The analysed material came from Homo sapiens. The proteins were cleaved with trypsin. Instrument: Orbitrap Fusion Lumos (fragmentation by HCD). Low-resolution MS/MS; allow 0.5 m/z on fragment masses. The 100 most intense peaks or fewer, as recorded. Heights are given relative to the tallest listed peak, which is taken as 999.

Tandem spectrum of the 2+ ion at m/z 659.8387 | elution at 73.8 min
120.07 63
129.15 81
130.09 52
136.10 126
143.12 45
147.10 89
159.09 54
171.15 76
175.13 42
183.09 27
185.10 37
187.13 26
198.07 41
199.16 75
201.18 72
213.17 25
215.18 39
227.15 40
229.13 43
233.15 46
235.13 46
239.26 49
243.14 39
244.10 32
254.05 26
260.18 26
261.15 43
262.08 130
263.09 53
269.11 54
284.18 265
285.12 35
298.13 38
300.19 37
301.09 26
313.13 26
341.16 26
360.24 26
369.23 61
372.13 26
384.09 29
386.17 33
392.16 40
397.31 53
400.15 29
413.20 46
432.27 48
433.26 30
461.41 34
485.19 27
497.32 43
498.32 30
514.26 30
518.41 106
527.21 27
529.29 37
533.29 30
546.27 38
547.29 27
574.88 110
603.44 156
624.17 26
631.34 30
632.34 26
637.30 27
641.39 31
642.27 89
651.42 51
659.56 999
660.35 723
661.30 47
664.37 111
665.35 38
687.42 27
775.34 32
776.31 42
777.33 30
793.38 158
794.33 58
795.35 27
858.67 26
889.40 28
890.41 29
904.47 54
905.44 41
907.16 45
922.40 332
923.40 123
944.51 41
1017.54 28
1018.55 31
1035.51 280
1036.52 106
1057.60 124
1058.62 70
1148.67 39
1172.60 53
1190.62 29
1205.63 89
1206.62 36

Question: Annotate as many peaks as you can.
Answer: 129.15 -> y1-H2O | 143.12 -> a2 | 147.10 -> y1 | 171.15 -> b2 | 262.08 -> y2 | 284.18 -> b3 | 360.24 -> y3-NH3 | 369.23 -> a4 | 397.31 -> b4 | 518.41 -> y8^2 | 533.29 -> y4 | 574.88 -> y9^2 | 603.44 -> y10^2 | 637.30 -> b6-H2O | 664.37 -> y5 | 665.35 -> y5 M+1 | 775.34 -> y6-H2O | 776.31 -> y6-NH3 | 793.38 -> y6 | 794.33 -> y6 M+1 | 922.40 -> y7 | 923.40 -> y7 M+1 | 1017.54 -> y8-H2O | 1035.51 -> y8 | 1036.52 -> y8 M+1 | 1057.60 -> b9 | 1058.62 -> b9 M+1 | 1148.67 -> y9 | 1172.60 -> b10 | 1205.63 -> y10 | 1206.62 -> y10 M+1

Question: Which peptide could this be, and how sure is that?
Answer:
1. LGLLEEMRDDK [almost certain]

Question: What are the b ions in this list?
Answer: b2, b3, b4, b9 and b10.

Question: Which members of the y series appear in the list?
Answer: y1, y2, y4, y5, y6, y7, y8, y9 and y10.

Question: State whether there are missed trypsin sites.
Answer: Missed cleavage count: 1; located after R8.